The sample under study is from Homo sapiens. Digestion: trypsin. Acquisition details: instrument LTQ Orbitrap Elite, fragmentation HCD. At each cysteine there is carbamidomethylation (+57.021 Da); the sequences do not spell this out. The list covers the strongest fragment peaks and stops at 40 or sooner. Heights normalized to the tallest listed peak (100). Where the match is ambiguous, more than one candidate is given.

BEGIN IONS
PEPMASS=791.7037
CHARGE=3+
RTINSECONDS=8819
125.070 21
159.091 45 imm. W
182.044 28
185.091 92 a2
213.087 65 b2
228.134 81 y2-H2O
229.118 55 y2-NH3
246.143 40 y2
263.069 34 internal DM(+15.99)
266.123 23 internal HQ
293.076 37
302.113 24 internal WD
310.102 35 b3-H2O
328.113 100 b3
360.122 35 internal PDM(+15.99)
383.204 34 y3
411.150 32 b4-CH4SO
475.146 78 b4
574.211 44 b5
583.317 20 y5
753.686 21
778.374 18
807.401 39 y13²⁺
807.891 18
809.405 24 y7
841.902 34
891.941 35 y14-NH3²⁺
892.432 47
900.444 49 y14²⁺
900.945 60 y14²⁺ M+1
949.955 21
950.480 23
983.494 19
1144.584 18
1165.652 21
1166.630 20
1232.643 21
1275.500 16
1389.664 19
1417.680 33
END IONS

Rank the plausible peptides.
DPDM(+15.99)VWDFWSLRPESLHQV [very high]

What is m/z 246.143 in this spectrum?
m/z 246.143 = y2; the last 2 residues (QV), charge 1+.

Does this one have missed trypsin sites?
None.